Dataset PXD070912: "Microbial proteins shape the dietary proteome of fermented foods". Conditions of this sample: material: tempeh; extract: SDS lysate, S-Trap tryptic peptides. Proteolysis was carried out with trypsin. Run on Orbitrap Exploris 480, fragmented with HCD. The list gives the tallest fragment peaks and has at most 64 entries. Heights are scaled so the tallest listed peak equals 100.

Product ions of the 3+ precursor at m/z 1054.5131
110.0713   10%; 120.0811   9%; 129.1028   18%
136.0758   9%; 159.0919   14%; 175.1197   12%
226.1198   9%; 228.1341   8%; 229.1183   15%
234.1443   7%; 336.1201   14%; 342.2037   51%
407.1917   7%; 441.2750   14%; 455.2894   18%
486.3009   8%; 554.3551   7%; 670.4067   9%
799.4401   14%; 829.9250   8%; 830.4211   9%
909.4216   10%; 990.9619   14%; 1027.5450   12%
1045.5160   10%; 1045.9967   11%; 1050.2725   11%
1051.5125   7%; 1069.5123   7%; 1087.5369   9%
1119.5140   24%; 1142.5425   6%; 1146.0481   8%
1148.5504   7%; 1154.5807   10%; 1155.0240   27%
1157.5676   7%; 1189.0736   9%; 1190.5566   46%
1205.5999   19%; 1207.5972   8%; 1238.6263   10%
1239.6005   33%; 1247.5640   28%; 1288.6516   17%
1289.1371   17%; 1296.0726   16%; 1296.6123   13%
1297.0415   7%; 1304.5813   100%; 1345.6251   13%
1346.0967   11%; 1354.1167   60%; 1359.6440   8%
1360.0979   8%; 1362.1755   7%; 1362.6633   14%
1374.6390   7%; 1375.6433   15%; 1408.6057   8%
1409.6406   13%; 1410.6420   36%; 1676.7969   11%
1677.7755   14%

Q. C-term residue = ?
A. R = arginine.

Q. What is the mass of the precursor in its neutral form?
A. 3160.517 Da; that is (m/z − 1.00728) times 3.

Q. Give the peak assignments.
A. 175.1197 -> y1+ | 670.4067 -> y5+ | 799.4401 -> y6+ | 1027.5450 -> y8+ | 909.4216 -> y15++ | 990.9619 -> y16++ | 1119.5140 -> y18++ | 1155.0240 -> y19++ | 1190.5566 -> y20++ | 1247.5640 -> y21++ | 1304.5813 -> y22++ | 1354.1167 -> y23++ | 1410.6420 -> y24++ | 229.1183 -> b2+ | 342.2037 -> b3+ | 455.2894 -> b4+ | 554.3551 -> b5+ | 1045.9967 -> y17-H2O++ | 1296.0726 -> y22-NH3++ | 1345.6251 -> y23-NH3++ | 441.2750 -> internal DILV | 136.0758 -> imm(Y)

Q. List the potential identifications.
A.
- IDILVNNAAEQYEC[+57.0215]GTVEDIDEPRLER (firm)

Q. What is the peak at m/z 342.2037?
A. At m/z 342.2037 the ion is b3+, which denotes the first 3 residues (IDI), charge 1+.

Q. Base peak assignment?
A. For m/z 1304.5813, the assignment is y22++: the last 22 residues (NNAAEQYECGTVEDIDEPRLER), charge 2+.